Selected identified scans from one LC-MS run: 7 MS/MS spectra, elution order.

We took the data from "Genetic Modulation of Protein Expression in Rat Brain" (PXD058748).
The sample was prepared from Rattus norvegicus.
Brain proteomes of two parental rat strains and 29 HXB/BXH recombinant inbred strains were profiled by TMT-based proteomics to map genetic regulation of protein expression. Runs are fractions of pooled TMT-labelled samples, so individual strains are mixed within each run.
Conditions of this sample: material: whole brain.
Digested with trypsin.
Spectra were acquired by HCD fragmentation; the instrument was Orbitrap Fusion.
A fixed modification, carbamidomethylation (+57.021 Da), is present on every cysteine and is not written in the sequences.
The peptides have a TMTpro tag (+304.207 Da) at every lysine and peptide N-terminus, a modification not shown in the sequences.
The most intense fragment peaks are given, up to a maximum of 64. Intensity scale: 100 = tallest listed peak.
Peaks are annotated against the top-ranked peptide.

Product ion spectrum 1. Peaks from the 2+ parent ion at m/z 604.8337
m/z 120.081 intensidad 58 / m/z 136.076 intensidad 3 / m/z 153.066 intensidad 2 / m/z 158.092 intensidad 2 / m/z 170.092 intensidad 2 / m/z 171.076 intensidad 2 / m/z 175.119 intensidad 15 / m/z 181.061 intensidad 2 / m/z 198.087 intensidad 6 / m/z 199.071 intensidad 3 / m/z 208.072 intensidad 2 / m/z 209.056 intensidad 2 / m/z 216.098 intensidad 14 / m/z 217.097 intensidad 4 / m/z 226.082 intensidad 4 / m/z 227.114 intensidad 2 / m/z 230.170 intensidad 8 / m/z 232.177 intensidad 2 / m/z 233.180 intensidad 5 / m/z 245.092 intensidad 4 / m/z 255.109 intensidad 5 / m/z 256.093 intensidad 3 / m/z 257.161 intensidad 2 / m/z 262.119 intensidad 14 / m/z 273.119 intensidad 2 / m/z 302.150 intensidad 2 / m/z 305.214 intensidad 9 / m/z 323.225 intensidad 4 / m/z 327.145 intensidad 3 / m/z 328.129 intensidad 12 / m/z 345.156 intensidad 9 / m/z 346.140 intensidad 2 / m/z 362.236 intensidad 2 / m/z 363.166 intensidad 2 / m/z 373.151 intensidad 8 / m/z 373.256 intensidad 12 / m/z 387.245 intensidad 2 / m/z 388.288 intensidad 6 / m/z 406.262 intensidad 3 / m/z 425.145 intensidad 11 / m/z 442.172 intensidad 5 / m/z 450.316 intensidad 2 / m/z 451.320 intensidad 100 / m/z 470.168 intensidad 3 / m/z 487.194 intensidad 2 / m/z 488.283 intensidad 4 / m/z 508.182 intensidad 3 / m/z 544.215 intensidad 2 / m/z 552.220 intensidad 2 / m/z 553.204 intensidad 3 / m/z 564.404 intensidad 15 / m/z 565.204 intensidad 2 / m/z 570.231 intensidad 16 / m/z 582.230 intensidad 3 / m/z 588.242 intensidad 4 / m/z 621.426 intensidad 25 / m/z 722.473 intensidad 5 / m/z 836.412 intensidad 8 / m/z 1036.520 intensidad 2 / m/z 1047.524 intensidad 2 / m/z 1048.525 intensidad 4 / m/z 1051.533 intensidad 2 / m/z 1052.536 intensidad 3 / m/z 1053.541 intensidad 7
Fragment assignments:
158.092,y1-NH3
175.119,y1
257.161,y2-NH3
305.214,cleaved tag
373.256,y3
406.262,b1
488.283,y4
836.412,b4
Sequences that fit:
* TWEDVVR - 90%
Modified residues: only the fixed ones

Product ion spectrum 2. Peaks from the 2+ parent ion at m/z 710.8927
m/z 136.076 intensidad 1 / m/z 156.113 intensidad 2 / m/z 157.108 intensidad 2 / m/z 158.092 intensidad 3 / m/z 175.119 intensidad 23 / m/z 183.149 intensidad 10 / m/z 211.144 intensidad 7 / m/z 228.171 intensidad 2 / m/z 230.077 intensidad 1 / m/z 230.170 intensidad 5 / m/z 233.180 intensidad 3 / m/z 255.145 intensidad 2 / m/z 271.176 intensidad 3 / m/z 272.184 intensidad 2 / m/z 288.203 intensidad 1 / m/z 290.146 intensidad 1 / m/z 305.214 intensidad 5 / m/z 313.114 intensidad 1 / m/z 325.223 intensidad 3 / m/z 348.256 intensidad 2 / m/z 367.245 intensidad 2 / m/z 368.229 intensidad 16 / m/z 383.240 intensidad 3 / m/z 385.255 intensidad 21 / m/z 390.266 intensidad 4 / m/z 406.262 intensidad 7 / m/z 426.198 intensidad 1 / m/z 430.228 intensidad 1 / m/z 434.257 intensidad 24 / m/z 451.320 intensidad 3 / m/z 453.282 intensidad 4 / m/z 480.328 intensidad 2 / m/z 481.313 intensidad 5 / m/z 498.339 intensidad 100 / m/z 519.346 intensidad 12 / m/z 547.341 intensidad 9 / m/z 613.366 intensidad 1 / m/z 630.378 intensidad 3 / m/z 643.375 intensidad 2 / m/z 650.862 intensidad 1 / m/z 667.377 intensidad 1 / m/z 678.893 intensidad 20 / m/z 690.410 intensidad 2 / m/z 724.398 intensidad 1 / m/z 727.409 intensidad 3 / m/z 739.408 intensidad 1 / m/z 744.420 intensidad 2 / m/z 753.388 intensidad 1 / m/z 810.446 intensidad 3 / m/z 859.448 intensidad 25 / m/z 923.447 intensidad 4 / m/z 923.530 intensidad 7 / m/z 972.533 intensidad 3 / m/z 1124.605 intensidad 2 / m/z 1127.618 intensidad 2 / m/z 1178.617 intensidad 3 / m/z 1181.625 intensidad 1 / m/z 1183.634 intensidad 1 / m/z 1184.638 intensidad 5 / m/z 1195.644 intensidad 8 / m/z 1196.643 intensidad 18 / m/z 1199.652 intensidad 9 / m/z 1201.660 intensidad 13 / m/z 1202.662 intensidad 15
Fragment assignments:
157.108,y1-H2O
158.092,y1-NH3
175.119,y1
183.149,internal IP-CO
211.144,internal IP
230.077,internal ND
271.176,y2-NH3
288.203,y2
305.214,cleaved tag
367.245,y3-H2O
368.229,y3-NH3
385.255,y3
406.262,a1
434.257,b1
480.328,y4-H2O
481.313,y4-NH3
498.339,y4
519.346,a2
547.341,b2
613.366,y5
630.378,b3-CH4SO
678.893,precursor-CH4SO²⁺
727.409,y6
744.420,b4-CH4SO
810.446,y7-CH4SO
859.448,b5-CH4SO
923.447,b5
923.530,y8-CH4SO
972.533,b6-CH4SO
Sequences that fit:
* EIM(+15.99)NDIPIR - 99%
Modified residues: oxidation on M3

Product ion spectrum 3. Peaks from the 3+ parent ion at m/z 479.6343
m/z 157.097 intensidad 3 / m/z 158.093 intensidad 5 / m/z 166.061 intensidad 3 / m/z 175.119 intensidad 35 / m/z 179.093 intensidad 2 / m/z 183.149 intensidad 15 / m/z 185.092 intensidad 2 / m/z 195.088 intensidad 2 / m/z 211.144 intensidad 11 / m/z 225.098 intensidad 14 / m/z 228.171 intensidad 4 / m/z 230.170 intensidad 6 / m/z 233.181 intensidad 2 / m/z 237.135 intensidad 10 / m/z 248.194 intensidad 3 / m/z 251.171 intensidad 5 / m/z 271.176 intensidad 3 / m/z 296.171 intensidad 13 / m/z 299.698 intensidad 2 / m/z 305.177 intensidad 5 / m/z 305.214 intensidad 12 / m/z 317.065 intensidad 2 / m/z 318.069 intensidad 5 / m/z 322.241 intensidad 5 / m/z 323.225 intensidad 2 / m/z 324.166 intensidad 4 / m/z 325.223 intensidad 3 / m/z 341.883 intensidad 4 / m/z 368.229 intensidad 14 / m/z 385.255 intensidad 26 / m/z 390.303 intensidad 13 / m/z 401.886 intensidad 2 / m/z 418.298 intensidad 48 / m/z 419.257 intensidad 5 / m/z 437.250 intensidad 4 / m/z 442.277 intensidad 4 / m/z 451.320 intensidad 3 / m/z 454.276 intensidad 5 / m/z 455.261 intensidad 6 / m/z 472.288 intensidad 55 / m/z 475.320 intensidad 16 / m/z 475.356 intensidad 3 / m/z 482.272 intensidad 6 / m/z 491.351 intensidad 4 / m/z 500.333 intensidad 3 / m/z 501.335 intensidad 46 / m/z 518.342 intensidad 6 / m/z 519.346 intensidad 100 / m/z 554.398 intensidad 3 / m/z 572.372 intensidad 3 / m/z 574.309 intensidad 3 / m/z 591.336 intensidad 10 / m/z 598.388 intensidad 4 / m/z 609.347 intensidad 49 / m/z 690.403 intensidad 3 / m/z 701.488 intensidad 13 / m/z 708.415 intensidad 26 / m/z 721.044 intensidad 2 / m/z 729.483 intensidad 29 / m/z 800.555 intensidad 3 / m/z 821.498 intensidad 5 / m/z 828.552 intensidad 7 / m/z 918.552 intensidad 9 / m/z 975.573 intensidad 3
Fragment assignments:
157.097,internal SP-CO
158.093,y1-NH3
175.119,y1
183.149,internal PI-CO
185.092,internal SP
211.144,internal PI
225.098,internal HS
237.135,internal VH
271.176,y2-NH3
296.171,y5-H2O²⁺
305.177,y5²⁺
305.214,cleaved tag
324.166,internal VHS
368.229,y3-NH3
385.255,y3
390.303,a1
418.298,b1
437.250,internal IVHS
454.276,y4-H2O
455.261,y4-NH3
472.288,y4
491.351,a2
501.335,b2-H2O
519.346,b2
591.336,y5-H2O
598.388,b3-H2O
609.347,y5
690.403,y6-H2O
701.488,a4
708.415,y6
729.483,b4
800.555,a5
821.498,y7
828.552,b5
918.552,y8
Sequences that fit:
* LTPIVHSPLR - 99%
Modified residues: only the fixed ones

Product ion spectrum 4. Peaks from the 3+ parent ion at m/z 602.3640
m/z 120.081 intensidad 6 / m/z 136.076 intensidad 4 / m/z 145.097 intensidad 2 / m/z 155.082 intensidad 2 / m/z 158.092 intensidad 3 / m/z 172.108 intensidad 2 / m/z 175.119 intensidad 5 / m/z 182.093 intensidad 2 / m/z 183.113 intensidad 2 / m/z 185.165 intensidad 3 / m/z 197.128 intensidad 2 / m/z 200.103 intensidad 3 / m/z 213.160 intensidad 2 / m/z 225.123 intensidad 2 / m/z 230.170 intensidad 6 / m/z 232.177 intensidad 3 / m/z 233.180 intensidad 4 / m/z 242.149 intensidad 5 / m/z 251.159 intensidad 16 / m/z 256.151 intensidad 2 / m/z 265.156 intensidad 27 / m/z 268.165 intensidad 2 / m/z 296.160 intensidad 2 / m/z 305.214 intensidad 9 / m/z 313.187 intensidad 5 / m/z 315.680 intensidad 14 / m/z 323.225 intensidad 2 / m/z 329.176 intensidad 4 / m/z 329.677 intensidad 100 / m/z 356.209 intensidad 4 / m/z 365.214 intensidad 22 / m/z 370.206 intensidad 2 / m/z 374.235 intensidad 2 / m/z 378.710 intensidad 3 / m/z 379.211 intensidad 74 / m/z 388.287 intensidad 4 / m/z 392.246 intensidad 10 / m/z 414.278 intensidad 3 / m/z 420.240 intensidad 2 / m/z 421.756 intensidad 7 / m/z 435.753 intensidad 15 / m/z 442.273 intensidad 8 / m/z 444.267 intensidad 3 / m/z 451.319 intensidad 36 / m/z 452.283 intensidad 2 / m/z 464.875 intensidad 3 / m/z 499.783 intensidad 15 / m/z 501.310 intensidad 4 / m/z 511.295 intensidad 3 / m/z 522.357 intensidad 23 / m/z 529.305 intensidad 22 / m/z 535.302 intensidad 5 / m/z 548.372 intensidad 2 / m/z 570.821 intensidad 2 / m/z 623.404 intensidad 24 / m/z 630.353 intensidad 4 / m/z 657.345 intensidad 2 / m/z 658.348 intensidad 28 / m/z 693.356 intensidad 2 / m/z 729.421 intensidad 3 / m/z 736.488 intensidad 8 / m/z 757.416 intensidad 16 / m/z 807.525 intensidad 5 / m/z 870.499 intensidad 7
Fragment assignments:
172.108,internal QA-CO
185.165,internal VI-CO
200.103,internal QA
213.160,internal VI
242.149,internal IQ
256.151,b2-H2O²⁺
265.156,b2²⁺
305.214,cleaved tag
313.187,internal IQA
329.677,b3²⁺
370.206,b4-H2O²⁺
379.211,b4²⁺
392.246,b1
435.753,b5²⁺
451.319,y1
499.783,b6²⁺
501.310,a2
511.295,b2-H2O
522.357,y2
529.305,b2
535.302,b7²⁺
623.404,y3
630.353,a3
658.348,b3
729.421,a4
736.488,y4
757.416,b4
807.525,y5
870.499,b5
Sequences that fit:
* SHEVIQALTAK - 99%
Modified residues: only the fixed ones

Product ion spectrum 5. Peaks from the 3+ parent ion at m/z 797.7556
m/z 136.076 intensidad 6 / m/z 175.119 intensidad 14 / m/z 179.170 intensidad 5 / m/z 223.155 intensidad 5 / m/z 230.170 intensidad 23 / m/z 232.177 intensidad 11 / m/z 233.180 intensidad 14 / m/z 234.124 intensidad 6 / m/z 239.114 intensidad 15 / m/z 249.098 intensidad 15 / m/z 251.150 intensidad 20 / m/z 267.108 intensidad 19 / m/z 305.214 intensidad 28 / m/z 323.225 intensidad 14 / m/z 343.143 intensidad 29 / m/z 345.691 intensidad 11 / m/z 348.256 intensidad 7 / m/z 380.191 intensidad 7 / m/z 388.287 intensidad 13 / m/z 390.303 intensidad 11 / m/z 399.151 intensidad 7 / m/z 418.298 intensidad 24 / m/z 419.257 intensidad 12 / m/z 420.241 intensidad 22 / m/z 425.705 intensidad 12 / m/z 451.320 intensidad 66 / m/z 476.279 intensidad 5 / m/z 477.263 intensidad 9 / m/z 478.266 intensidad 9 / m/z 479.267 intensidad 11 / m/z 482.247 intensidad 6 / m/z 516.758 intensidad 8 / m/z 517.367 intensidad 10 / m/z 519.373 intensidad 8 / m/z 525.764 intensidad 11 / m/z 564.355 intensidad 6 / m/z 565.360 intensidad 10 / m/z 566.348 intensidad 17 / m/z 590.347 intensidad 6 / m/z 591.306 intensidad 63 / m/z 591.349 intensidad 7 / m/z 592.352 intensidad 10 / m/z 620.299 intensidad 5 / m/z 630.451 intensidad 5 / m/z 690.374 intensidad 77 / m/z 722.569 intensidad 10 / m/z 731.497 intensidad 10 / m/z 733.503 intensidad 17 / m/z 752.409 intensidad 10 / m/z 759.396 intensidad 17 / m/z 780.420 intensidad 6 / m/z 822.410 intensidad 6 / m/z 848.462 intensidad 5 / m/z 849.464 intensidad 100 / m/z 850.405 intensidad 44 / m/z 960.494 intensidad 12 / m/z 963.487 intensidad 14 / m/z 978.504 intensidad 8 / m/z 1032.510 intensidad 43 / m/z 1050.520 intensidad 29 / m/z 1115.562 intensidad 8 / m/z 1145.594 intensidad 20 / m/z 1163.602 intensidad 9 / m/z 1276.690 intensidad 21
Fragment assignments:
223.155,internal LH-CO
239.114,internal HE-CO
249.098,internal HE-H2O
251.150,internal LH
267.108,internal HE
305.214,cleaved tag
380.191,internal LHE
399.151,internal PGED
419.257,b1
451.320,y1
476.279,b2
566.348,y2
591.306,b3
690.374,b4
752.409,y4
822.410,a5
849.464,y5
850.405,b5
960.494,y6-H2O
963.487,b6
978.504,y6
1032.510,b7-H2O
1050.520,b7
1115.562,y7
1145.594,b8-H2O
1163.602,b8
1276.690,b9
Sequences that fit:
* NGDVCISILHEPGEDK - 99%
Modified residues: only the fixed ones

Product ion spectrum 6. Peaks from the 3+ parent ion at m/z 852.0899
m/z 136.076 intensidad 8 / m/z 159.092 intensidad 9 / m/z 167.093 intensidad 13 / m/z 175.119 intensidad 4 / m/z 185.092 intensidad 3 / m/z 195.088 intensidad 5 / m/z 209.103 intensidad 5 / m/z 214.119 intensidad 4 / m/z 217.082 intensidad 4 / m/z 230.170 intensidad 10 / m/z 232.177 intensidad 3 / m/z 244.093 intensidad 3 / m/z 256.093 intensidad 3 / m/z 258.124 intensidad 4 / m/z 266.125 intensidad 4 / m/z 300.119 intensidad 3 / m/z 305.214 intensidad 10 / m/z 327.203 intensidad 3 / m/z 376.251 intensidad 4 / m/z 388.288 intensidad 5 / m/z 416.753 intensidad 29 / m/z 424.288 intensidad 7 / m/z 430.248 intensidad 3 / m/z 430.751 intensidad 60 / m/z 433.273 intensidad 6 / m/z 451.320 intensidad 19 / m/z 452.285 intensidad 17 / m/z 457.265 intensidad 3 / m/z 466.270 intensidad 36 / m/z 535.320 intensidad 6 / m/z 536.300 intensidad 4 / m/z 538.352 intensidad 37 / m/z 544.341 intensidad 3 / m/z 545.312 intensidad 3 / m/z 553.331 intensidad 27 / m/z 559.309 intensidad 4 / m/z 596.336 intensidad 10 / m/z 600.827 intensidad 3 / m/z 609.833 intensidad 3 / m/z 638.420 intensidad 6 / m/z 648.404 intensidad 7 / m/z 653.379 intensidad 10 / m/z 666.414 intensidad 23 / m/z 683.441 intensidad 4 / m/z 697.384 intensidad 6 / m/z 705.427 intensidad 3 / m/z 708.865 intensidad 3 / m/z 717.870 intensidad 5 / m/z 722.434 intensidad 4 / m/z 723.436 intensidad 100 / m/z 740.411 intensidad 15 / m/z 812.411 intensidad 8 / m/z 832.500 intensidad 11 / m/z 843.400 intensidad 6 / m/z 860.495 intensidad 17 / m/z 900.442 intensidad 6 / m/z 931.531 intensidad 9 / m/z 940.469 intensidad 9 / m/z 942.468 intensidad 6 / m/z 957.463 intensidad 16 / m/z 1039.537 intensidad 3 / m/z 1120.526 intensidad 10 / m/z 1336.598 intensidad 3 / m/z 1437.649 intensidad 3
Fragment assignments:
136.076,immonium Y
159.092,immonium W
167.093,internal GH-CO
195.088,internal GH
209.103,internal HA
217.082,internal TD
258.124,internal AW
266.125,internal GHA
305.214,cleaved tag
424.288,a1
430.751,b5²⁺
451.320,y1
452.285,b1
457.265,b6-H2O²⁺
466.270,b6²⁺
535.320,b2-H2O
538.352,y2
553.331,b2
559.309,b7²⁺
600.827,b8-H2O²⁺
609.833,b8²⁺
638.420,a3
648.404,b3-H2O
653.379,y3
666.414,b3
705.427,b4-H2O
708.865,b10-H2O²⁺
717.870,b10²⁺
723.436,b4
740.411,y4
832.500,a5
860.495,b5
900.442,y5
931.531,b6
957.463,y6
1120.526,y7
1336.598,y9
1437.649,y10
Sequences that fit:
* FTIGHAWTTDYGCSDSK - 99%
Modified residues: only the fixed ones

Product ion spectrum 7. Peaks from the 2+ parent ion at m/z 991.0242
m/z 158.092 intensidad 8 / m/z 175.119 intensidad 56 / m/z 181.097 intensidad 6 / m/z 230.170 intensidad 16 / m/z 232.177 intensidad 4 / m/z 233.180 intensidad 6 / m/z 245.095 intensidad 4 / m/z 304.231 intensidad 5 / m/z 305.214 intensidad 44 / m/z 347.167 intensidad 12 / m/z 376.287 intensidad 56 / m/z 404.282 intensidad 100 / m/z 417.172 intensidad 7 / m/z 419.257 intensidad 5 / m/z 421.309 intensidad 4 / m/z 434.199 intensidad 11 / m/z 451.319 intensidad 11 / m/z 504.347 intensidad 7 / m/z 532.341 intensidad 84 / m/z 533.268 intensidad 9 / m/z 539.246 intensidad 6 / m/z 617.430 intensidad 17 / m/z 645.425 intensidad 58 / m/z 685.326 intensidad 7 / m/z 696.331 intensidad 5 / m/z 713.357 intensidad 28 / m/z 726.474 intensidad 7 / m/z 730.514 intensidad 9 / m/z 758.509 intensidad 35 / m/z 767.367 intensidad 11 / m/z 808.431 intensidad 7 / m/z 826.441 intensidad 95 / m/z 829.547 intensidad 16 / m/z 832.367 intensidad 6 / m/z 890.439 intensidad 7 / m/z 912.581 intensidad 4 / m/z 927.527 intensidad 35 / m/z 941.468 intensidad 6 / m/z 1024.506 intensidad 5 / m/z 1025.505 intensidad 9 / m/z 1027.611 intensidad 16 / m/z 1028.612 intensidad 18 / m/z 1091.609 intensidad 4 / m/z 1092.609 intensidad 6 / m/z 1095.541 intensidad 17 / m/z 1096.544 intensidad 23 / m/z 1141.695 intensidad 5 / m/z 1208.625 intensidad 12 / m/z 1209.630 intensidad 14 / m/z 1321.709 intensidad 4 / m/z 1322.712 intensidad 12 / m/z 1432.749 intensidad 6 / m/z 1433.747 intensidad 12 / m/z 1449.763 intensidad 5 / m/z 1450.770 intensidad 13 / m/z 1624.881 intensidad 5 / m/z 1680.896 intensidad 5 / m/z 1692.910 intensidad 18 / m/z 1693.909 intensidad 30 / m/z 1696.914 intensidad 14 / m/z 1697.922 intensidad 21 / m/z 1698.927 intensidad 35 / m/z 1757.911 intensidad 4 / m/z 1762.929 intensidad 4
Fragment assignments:
158.092,y1-NH3
175.119,y1
245.095,internal PM(+15.99)
305.214,cleaved tag
347.167,y3
376.287,a1
404.282,b1
417.172,y4-NH3
434.199,y4
504.347,a2
532.341,b2
533.268,y5
617.430,a3
645.425,b3
713.357,y7-CH4SO
730.514,a4
758.509,b4
826.441,y8-CH4SO
829.547,b5
890.439,y8
912.581,b6-CH4SO
941.468,y9-CH4SO
1027.611,b7-CH4SO
1028.612,b7-CH4SO+i
1091.609,b7
1092.609,b7+i
Sequences that fit:
* VQLIAM(+15.99)DLPM(+15.99)VSGDR - 99%
Modified residues: oxidation on M6 and oxidation on M10